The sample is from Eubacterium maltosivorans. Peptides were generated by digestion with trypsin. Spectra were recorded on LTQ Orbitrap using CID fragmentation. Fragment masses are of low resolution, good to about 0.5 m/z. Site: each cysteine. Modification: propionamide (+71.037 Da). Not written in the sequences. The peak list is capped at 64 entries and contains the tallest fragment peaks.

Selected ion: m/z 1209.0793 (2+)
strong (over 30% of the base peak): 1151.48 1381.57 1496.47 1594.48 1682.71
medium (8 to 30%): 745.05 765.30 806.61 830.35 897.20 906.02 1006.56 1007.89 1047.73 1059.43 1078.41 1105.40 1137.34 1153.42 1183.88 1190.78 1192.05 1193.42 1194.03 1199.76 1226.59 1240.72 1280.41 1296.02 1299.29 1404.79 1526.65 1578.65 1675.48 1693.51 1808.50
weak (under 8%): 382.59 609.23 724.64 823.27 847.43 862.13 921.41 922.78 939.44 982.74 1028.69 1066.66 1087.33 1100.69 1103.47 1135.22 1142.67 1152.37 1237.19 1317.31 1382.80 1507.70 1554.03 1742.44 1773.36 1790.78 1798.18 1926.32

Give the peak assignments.
609.23 = y(5), 823.27 = y(7), 1193.42 = y(11), 1280.41 = y(12), 1381.57 = y(13), 1496.47 = y(14), 1682.71 = y(16), 906.02 = y(17)^2, 1151.48 = y(22)^2, 921.41 = b(9), 1137.34 = b(11), 1594.48 = b(16), 1693.51 = b(17), 847.43 = b(17)^2, 1808.50 = b(18), 1675.48 = b(17)-18, 1790.78 = b(18)-18, 1199.76 = precursor-18^2

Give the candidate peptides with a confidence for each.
{"DGGVYDKADDTSGEALVDSYLVK": 0.99}

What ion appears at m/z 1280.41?
What appears at m/z 1280.41 is y(12), namely the last 12 residues (SGEALVDSYLVK), charge 1+.

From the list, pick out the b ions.
b9, b11, b16, b17 and b18.

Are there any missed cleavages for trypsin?
1, C-terminal to K7.